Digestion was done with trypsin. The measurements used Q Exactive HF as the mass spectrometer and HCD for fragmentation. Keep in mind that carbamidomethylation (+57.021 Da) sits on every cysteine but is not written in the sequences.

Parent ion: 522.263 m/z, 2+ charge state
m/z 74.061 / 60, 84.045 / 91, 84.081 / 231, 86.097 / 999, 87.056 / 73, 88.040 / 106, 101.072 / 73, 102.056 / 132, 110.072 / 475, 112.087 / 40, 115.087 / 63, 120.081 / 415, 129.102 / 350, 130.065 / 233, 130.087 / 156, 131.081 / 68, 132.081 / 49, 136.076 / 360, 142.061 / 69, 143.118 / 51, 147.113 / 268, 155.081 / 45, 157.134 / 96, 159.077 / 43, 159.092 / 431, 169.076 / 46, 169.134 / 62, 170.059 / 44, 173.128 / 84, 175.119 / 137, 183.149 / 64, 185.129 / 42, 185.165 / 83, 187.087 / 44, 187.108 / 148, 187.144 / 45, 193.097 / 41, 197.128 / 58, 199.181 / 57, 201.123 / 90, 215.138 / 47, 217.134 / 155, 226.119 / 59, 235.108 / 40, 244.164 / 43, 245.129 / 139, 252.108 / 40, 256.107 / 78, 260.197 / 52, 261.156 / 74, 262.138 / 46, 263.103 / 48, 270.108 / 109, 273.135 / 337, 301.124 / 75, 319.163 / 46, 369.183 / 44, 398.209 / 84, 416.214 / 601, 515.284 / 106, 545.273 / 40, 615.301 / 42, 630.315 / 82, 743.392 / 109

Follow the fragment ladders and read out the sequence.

Precursor record: m/z 522.263 | charge 2+ | neutral mass 1042.511 Da.

Stepping through the y ions from the C-terminus, beginning from water plus a proton (19.018):
y1 147.113: +128.095 = K
y2 262.138: +115.025 = D
y3 319.163: +57.025 = G
y4 416.214: +97.051 = P
y5 515.284: +99.070 = V
y6 630.315: +115.031 = D
y7 743.392: +113.077 = L/I
End of the y ladder to MH+: 300.13 = possibly H + Y, or N + W

The steps fix [gap 300.13]LDVPGDK, where a mass stands for residues that they leave open. L stands for leucine or isoleucine, which have the same mass.

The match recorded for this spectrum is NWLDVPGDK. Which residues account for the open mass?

The gap of 300.13 is NW, calculated 300.122.
Its calculated mass is 1042.508 Da, and the precursor gives 1042.511.

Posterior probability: 99%
Fragment assignments:
imm(L/I): 86.097
y_4: 416.214
imm(W): 159.092
y_1-H2O: 129.102
a_2: 273.135
y_1: 147.113
imm(K-NH3): 84.081
y_1-NH3: 130.087
y_7: 743.392
internal PGD: 270.108
imm(D): 88.040
y_5: 515.284
y_4-H2O: 398.209
y_6: 630.315
b_2: 301.124
a_1: 87.056
internal VP-CO: 169.134
internal VP: 197.128
y_2: 262.138
y_3: 319.163
internal PG: 155.081